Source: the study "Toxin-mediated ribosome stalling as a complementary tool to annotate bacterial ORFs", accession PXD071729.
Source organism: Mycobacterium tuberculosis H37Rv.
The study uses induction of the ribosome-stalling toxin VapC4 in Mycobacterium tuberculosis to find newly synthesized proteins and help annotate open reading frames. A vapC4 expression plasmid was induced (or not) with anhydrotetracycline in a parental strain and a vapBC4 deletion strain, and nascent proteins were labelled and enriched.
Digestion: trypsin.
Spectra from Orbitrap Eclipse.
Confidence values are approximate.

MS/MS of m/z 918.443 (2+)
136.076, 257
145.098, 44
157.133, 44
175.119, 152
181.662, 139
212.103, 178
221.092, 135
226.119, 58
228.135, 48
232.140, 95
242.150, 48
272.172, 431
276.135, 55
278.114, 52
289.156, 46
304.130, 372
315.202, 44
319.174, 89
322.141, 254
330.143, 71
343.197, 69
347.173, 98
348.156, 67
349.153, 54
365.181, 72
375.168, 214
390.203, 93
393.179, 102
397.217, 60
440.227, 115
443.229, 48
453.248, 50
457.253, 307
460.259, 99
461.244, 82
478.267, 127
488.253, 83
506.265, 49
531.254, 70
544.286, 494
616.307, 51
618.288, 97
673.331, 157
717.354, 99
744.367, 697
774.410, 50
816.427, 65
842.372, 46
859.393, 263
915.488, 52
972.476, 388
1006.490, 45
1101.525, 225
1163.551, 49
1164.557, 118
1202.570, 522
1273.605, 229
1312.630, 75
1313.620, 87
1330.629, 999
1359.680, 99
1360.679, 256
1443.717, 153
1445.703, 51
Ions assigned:
y1 +R	175.12
y2 +G	232.14
y4 +PQ	457.25
y5 +S	544.29
y6 +E	673.33
y7 +A	744.37
y8 +D	859.39
y9 +L	972.48
y10 +E	1101.53
y11 +T	1202.57
y12 +A	1273.61
y13 +G	1330.63
y14 +L	1443.72
b2 +YG	221.09
b3 +T	322.14
b4 +A	393.18
b5 +L	506.27
b12	1163.55
y4-NH3	440.23
y8-NH3	842.37
y13-H2O	1312.63
b3-H2O	304.13
b4-H2O	375.17
b5-H2O	488.25
b7-H2O	616.31
b8-H2O	717.35
a4	365.18
a5	478.27
int PQ	226.12
int ALG	242.15
int GTAL	343.20
imm(Y)	136.08
Peptide: YGTALGATELDAESPQGR
Probability correct: 99%
Calculated monoisotopic mass: 1834.8697 Da | Intensity explained: 71% | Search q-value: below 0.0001 | Protein: Phage shock protein A (IM30) (Rv1638A, L7N673) | Species: Mycobacterium tuberculosis | Observed mass: 1834.871 Da | Stretches of unproven order: Y1-G2, P15-Q16